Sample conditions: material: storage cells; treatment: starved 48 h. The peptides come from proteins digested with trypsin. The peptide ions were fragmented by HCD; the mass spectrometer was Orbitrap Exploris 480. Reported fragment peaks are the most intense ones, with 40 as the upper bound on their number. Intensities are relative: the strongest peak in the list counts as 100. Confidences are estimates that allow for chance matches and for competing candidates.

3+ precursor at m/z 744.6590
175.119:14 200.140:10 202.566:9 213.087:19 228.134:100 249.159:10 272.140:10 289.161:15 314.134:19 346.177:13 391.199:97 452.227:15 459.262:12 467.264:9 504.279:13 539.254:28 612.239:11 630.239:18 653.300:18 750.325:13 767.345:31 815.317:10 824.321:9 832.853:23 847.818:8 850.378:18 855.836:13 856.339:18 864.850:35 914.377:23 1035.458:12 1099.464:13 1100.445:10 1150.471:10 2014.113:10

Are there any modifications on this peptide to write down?
Yes, the following: oxidation on M14.

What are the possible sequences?
INYLPDTSGGDGQM[Oxidation]NNSYNR
Reliability: 0.99

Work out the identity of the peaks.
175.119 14 y1
200.140 10 a2
202.566 9 ?
213.087 19 internal PD
228.134 100 b2
249.159 10 ?
272.140 10 y2-NH3
289.161 15 y2
314.134 19 internal PDT
346.177 13 ?
391.199 97 b3
452.227 15 y3
459.262 12 ?
467.264 9 ?
504.279 13 b4
539.254 28 y4
612.239 11 ?
630.239 18 ?
653.300 18 y5
750.325 13 y6-NH3
767.345 31 y6
815.317 10 ?
824.321 9 ?
832.853 23 y16-CH4SO^2
847.818 8 ?
850.378 18 y7-CH4SO
855.836 13 y16-H2O^2
856.339 18 y16-NH3^2
864.850 35 y16^2
914.377 23 y7
1035.458 12 y9-CH4SO
1099.464 13 y9
1100.445 10 ?
1150.471 10 ?
2014.113 10 ?

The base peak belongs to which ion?
The ion b2 accounts for m/z 228.134: the first 2 residues (IN), charge 1+.

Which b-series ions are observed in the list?
b2, b3 and b4.

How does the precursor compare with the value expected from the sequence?
The error is +0.1 ppm relative to the theoretical m/z of 744.6589.